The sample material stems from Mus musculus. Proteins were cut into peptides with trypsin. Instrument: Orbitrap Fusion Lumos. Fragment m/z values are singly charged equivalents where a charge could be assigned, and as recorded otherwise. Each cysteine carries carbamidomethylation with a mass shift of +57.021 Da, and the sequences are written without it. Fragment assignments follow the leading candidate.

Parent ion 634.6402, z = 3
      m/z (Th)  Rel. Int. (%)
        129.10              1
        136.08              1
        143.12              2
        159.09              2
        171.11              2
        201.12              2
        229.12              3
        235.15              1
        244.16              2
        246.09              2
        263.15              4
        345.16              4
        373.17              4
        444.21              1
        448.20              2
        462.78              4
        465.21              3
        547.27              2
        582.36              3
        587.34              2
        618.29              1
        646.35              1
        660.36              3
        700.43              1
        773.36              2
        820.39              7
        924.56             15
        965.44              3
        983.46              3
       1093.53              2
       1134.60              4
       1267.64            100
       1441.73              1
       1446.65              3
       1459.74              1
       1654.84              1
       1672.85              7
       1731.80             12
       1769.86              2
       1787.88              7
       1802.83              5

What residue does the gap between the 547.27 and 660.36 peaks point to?
Peak-to-peak difference 113.09; matches leucine or isoleucine (L/I), residue mass 113.08.

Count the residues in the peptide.
Its length is 17 residues.

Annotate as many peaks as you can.
448.20 y4; 547.27 y5 +V; 660.36 y6 +L; 820.39 y7 +C; 1446.65 y13; 773.36 y14^2+ +V; 1731.80 y15 +W; 1802.83 y16 +A; 171.11 b2 +VA; 983.46 b9; 129.10 y1-H2O; 965.44 b9-H2O; 143.12 a2; 159.09 Imm-W

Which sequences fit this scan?
1. VAWVSHDSTVCLVDADK [0.99]